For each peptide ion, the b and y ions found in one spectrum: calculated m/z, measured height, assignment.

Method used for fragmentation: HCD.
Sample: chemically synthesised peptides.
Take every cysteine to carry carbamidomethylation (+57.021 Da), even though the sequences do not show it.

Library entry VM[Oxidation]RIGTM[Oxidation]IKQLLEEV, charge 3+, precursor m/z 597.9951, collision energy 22
118.086	31	y1+
247.129	17	y2+
376.171	6	y3+
403.212	2	b3+
411.204	3	b7++
467.746	2	b8++
489.255	2	y4+
516.296	19	b4+
531.794	2	b9++
573.318	2	b5+
595.823	4	b10++
652.365	14	b11++
674.365	1	b6+
708.907	43	b12++
773.428	98	b13++
773.437	98	y13++
821.401	2	b7+
837.950	100	b14++
846.955	2	y14++
858.493	1	y7+
934.485	7	b8+
971.577	1	y8+

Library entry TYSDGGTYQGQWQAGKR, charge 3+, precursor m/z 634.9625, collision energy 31
175.119	20	y1+
265.118	27	b2+
352.150	4	b3+
360.235	9	y3+
431.272	12	y4+
465.749	4	y8++
559.331	11	y5+
611.310	13	y10++
661.834	6	y11++
690.344	9	y12++
718.855	33	y13++
745.410	12	y6+
776.369	24	y14++
819.885	100	y15++
873.469	6	y7+
901.416	5	y16++
930.490	29	y8+
1058.549	10	y9+

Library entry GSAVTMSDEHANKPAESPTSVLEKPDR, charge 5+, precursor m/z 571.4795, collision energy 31
175.119	17	y1+
216.098	2	b3+
258.150	5	y4++
379.214	10	y6++
381.212	4	y10+++
387.199	30	y3+
428.748	3	y7++
472.264	4	y8++
509.267	38	y14+++
515.294	20	y4+
551.965	5	y15+++
571.314	100	y10++
613.658	4	y17+++
644.336	32	y5+
659.345	13	y18+++
679.352	12	y12++
702.359	9	y19+++
714.870	14	y13++
740.701	8	y20+++
757.420	23	y6+
763.396	55	y14++
769.712	47	y21+++
847.075	4	y23+++
855.415	3	b25+++
856.489	4	y7+
943.521	7	y8+
1044.568	4	y9+
1141.621	8	y10+
1228.653	3	y11+
1357.696	2	y12+

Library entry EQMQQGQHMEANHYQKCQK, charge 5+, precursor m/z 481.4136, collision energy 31
147.113	41	y1+
258.108	48	b2+
275.171	8	y2+
331.164	26	y7+++
346.181	7	y5++
427.713	38	y6++
435.202	76	y3+
517.208	11	b4+
517.214	11	b13+++
525.238	100	y12+++
553.264	32	y8++
586.931	80	y14+++
588.783	53	y9++
629.618	9	y15+++
653.304	70	y10++
691.356	54	y5+
718.824	99	y11++
787.354	46	y12++
854.419	63	y6+

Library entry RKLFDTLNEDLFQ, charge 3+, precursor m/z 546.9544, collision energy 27
147.076	66	y1+
285.203	1	b2+
294.145	24	y2+
330.695	1	b5++
381.219	1	b6++
398.287	1	b3+
407.229	1	y3+
437.761	2	b7++
494.782	4	b8++
545.356	1	b4+
559.304	6	b9++
616.817	100	b10++
660.383	5	b5+
673.359	43	b11++
746.893	12	b12++
761.430	2	b6+
874.515	3	b7+
988.557	2	b8+
1117.600	1	b9+
1232.627	7	b10+
1345.711	5	b11+